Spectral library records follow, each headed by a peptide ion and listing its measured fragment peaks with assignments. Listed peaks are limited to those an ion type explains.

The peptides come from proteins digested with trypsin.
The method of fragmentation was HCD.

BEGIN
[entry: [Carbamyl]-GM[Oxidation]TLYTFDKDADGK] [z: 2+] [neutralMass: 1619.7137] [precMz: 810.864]
MZ,Height,annotation
1159.524,9999,y10
996.461,7231,y9
331.106,4687,b3-H2O
349.117,4255,b3
444.190,3093,b4-H2O
248.069,2856,b2
204.134,2654,y2
778.865,2441,precursor-CH4SO 2+
895.414,2369,y8
1272.610,1753,y11
748.347,1662,y7
633.319,1660,y6
1141.515,1485,y10-H2O
1373.658,1219,y12
505.224,1108,y5
462.201,1077,b4
802.352,960,precursor-NH3 2+
580.266,815,y10 2+
390.198,801,y4
978.453,795,y9-H2O
147.112,792,y1
END
Chance of being right: 90%